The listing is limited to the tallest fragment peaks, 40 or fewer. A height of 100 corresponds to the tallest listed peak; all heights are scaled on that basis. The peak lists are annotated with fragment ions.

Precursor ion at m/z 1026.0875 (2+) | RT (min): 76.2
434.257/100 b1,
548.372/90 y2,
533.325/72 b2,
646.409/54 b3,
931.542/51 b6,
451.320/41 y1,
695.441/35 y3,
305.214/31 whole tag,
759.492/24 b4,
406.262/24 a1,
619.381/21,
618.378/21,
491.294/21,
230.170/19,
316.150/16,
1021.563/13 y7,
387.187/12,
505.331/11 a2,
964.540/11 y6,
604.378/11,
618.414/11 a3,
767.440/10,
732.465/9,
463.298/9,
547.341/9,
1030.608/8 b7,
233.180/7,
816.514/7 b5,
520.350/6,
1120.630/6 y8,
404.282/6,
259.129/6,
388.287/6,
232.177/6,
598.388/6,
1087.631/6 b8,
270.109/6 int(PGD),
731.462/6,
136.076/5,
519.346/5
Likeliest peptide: (tmtpro)-EVLLGDVGPGDFPK(tmtpro)
Match confidence: firm
Next best: none
Matched intensity: 74%; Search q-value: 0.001; Protein match: Acetyl-coenzyme A transporter 1 (Slc33a1, Q6AYY8); Location: 50-63; Protein's organism: Rattus norvegicus; Neutral mass: 2050.160 Da

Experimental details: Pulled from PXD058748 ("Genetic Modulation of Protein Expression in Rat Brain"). The sample is from Rattus norvegicus. Sample conditions: material: whole brain. Digestion enzyme: trypsin. The fragmentation method was HCD, and the measurements were made on Orbitrap Fusion.